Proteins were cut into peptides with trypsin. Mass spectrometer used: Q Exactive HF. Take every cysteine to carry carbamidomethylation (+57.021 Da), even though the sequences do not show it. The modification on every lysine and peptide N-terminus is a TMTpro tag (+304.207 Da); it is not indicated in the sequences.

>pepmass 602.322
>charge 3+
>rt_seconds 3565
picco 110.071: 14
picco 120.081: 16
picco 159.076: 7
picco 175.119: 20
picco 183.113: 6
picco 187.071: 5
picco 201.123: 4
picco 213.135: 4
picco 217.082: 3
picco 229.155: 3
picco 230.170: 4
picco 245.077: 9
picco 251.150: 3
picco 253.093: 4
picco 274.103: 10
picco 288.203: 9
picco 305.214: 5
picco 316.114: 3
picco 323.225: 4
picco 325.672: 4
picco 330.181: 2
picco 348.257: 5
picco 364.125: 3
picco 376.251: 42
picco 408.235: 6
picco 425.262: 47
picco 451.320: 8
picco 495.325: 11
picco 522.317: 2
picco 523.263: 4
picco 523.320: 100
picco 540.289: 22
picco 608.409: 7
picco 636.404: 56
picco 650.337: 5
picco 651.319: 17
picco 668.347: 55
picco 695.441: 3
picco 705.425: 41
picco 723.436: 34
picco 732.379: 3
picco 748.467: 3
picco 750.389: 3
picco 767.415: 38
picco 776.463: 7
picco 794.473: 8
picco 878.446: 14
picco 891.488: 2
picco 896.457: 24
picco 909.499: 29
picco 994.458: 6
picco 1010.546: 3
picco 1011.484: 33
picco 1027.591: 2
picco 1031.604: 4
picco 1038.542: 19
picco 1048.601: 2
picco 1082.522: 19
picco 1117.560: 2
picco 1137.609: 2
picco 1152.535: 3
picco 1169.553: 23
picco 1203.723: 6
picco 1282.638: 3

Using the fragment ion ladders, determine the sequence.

The precursor, m/z 602.322 with charge state 3+, has neutral mass 1803.944 Da.

Stepping through the y ions from the C-terminus, beginning from water plus a proton (19.018):
y1 175.119: +156.101 = R
y2 288.203: +113.084 = L/I
y3 425.262: +137.059 = H
y4 540.289: +115.027 = D
y5 668.347: +128.058 = Q
y6 767.415: +99.068 = V
y7 896.457: +129.042 = E
y8 1011.484: +115.027 = D
y9 1082.522: +71.038 = A
y10 1169.553: +87.031 = S
y11 1282.638: +113.085 = L/I
The gap from the last y ion to the whole peptide (MH+) is 522.31, which corresponds to a gap (could be A + F, after taking off the terminal +304.21, in either order)

Stepping through the b ions from the N-terminus, beginning from a proton (1.007):
b1 376.251: +375.244 = A with the terminal +304.21
b2 523.320: +147.069 = F
b3 636.404: +113.084 = L/I
b4 723.436: +87.032 = S
b5 794.473: +71.037 = A
b6 909.499: +115.026 = D
b7 1038.542: +129.043 = E
b8 1137.609: +99.067 = V

The matched peptide reads AFLSADEVQDHLR and has a calculated mass of 1803.944 Da. The ladders do not distinguish L from I.

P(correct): 99%
Peak annotations:
m/z 110.071: imm H
m/z 120.081: imm F
m/z 159.076: SA internal
m/z 175.119: y1
m/z 183.113: LS-H2O internal
m/z 187.071: AD internal
m/z 201.123: LS internal
m/z 213.135: y3^2
m/z 217.082: DE-CO internal
m/z 245.077: DE internal
m/z 251.150: HL internal
m/z 253.093: DH internal
m/z 274.103: SAD internal
m/z 288.203: y2
m/z 305.214: cleaved tag
m/z 316.114: ADE internal
m/z 325.672: y5-H2O^2
m/z 348.257: a1
m/z 376.251: b1
m/z 408.235: y3-NH3
m/z 425.262: y3
m/z 495.325: a2
m/z 523.263: y4-NH3
m/z 523.320: b2
m/z 540.289: y4
m/z 608.409: a3
m/z 636.404: b3
m/z 650.337: y5-H2O
m/z 651.319: y5-NH3
m/z 668.347: y5
m/z 695.441: a4
m/z 705.425: b4-H2O
m/z 723.436: b4
m/z 750.389: y6-NH3
m/z 767.415: y6
m/z 776.463: b5-H2O
m/z 794.473: b5
m/z 878.446: y7-H2O
m/z 891.488: b6-H2O
m/z 896.457: y7
m/z 909.499: b6
m/z 994.458: y8-NH3
m/z 1010.546: a7
m/z 1011.484: y8
m/z 1038.542: b7
m/z 1082.522: y9
m/z 1137.609: b8
m/z 1152.535: y10-NH3
m/z 1169.553: y10
m/z 1282.638: y11